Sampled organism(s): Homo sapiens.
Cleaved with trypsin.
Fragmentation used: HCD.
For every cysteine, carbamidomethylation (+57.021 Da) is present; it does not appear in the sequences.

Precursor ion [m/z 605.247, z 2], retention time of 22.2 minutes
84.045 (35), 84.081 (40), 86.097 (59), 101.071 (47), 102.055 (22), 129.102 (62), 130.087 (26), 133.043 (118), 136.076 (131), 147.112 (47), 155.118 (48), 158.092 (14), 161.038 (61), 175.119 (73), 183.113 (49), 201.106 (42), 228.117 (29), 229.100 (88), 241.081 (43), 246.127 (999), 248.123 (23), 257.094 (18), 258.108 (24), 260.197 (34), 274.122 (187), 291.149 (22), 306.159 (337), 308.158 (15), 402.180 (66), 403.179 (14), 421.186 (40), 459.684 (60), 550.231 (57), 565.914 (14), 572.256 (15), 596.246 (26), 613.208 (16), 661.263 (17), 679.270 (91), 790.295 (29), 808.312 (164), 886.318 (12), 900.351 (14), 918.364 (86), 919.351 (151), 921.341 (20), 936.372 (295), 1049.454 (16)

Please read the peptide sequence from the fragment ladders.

The precursor, m/z 605.247 with charge state 2+, has neutral mass 1208.479 Da.

y ions, from the C-terminus, starting at water plus a proton (19.018):
y1 175.119: +156.101 = R
y2 306.159: +131.040 = M
y3 421.186: +115.027 = D
y4 550.231: +129.045 = E
y5 679.270: +129.039 = E
y6 808.312: +129.042 = E
y7 936.372: +128.060 = Q
y8 1049.454: +113.082 = L/I
From the last y ion to the whole peptide (MH+): 160.03 = C(+57.02)

Reading the b ions from the N-terminus, with a proton (1.007) as the start:
b2 274.122: +273.115 = possibly C(+57.02) + L/I, or S + W (order not shown)
b3 402.180: +128.058 = Q

It matches CIQEEEDMR, which is 1208.480 Da by calculation. The ladders do not distinguish L from I.

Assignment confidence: 99%
Annotation: [(84.045, "immonium E-H2O"), (86.097, "immonium L/I"), (101.071, "immonium Q"), (102.055, "immonium E"), (133.043, "a1"), (158.092, "y1-NH3"), (175.119, "y1"), (246.127, "a2"), (258.108, "int(QE)"), (274.122, "b2"), (306.159, "y2"), (402.180, "b3"), (403.179, "y3-H2O"), (421.186, "y3"), (459.684, "y7-H2O^2"), (550.231, "y4"), (596.246, "p-H2O^2"), (661.263, "y5-H2O"), (679.270, "y5"), (808.312, "y6"), (886.318, "b7-H2O"), (918.364, "y7-H2O"), (919.351, "y7-NH3"), (936.372, "y7"), (1049.454, "y8")]